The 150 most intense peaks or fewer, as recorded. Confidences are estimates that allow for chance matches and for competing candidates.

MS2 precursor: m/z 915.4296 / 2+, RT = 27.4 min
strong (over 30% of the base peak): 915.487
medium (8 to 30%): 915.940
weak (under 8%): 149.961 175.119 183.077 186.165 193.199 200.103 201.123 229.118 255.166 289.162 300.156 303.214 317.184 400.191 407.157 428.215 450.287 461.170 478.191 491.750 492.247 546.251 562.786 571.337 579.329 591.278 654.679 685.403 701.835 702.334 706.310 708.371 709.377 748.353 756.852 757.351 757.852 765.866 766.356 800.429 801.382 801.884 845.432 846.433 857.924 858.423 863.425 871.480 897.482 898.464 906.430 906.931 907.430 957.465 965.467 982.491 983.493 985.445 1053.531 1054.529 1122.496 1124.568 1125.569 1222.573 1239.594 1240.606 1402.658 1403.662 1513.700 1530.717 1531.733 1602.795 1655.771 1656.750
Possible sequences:
* DLAQYDAAHHEEFKR: 99%
PTMs: none | Monoisotopic mass: 1828.8493 Da | Share of listed intensity explained: 42% | Bonds covered: 14 of 14 | Protein: Nucleobindin-1 (NUCB1, Q02818) | Species: Homo sapiens | Neutral mass: 1828.845 Da | Order not fixed by the main ion series: none
Peaks accounted for: 845.43 y6, 1402.66 y11, 1239.59 y10, 982.49 y7, 175.12 y1, 1124.57 y9, 201.12 a2, 1053.53 y8, 229.12 b2, 801.38 y13^2, 1403.66 y11 iso1, 300.16 b3, 708.37 y5, 757.35 y12-NH3^2, 1240.61 y10 iso1, 801.88 y13^2 iso1, 983.49 y7 iso1, 906.93 precursor-H2O^2 iso1, 906.43 precursor-H2O^2, 857.92 y14^2, 1125.57 y9 iso1, 846.43 y6 iso1, 200.10 internal-AQ, 428.22 b4, 907.43 precursor-H2O^2 iso2, 701.84 y11^2, 1530.72 y12, 579.33 y4, 985.45 b9, 757.85 y12-NH3^2 iso1, 562.79 y9^2, 450.29 y3, 858.42 y14^2 iso1, 1655.77 b14, 1054.53 y8 iso1, 702.33 y11^2 iso1, 1531.73 y12 iso1, 765.87 y12^2, 756.85 y12-H2O^2, 1513.70 y12-NH3, 591.28 b5, 1122.50 b10, 1222.57 y10-NH3, 709.38 y5 iso1, 706.31 b6, 407.16 internal-QYD, 965.47 y7-NH3, 303.21 y2, 492.25 y7^2 iso1, 491.75 y7^2

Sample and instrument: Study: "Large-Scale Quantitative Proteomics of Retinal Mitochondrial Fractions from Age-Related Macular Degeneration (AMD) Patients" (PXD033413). The sample under study is from Homo sapiens. The digesting enzyme was trypsin. Instrument | Orbitrap Fusion Lumos.